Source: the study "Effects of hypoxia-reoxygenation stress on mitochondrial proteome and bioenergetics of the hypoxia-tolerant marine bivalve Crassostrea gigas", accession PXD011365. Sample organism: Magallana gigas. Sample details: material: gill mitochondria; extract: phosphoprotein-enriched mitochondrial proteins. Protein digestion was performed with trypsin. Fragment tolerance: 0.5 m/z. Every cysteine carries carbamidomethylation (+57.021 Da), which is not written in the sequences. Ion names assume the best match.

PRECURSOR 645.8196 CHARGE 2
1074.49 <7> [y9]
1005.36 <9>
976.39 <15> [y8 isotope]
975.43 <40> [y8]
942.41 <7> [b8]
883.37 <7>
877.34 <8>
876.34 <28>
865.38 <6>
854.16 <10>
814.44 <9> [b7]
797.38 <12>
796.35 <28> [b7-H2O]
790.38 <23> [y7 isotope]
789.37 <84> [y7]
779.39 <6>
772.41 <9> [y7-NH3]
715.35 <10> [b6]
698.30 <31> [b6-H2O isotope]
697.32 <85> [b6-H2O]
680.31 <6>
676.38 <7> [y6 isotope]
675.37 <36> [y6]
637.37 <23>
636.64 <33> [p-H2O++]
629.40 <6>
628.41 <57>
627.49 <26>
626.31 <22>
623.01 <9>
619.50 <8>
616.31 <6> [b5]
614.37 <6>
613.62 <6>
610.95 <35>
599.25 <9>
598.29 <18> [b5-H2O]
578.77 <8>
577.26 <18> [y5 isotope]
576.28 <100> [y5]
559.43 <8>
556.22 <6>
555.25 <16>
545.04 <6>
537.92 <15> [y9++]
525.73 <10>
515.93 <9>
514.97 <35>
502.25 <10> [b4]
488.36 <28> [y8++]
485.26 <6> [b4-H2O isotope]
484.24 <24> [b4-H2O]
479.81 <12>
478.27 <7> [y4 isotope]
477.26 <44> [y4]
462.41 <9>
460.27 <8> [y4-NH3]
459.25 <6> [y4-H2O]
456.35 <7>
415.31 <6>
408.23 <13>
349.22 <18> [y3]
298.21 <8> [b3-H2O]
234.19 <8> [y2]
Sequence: ESVWNVVQDSK
Posterior probability: 0.99
Modifications: none | Chemical formula: C56H87N15O20 | Monoisotopic mass: 1289.6252 Da | Matched intensity: 63% | Backbone bonds with an ion: 8 of 10 | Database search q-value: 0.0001 | Precursor neutral mass: 1289.625 Da